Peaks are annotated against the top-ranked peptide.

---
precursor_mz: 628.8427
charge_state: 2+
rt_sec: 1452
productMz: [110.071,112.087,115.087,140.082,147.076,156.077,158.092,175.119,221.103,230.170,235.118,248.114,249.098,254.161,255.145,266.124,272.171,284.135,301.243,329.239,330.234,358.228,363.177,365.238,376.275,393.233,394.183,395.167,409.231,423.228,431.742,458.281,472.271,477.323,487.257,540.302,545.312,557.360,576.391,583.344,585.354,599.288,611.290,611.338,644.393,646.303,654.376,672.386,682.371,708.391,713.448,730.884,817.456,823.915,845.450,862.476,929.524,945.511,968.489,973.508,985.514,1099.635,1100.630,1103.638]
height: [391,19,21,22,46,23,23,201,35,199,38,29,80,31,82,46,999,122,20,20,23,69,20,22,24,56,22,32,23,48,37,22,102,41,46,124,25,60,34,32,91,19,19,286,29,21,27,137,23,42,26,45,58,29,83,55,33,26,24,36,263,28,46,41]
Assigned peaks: y1 175.119, y2 272.171, b1 358.228, b2 472.271, b3 585.354, b4 672.386, b7 985.514, y1-NH3 158.092, y2-H2O 254.161, y2-NH3 255.145, b4-H2O 654.376, b7-NH3 968.489, a1 330.234, a3 557.360, a4 644.393, imm(R-NH3) 112.087, cleaved tag 230.170
ID: (+229.16)-QNLSPTDPR 0.99
PTMs: a TMT 6/10/11-plex tag on the N-terminus; Formula: C50[13C]4H90N15[15N]O18; Monoisotopic mass: 1255.6724 Da; Error: -1.2 ppm; Cleavages seen: 6 of 8; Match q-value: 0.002; From protein: Cystatin E/M (Cst6, Q9D1B1); Protein positions: 39-47; Taxon: Mus musculus

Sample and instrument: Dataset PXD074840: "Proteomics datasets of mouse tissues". Sampled organism(s): Mus musculus. The peptides come from proteins digested with trypsin. Setup: Orbitrap Exploris 240, HCD.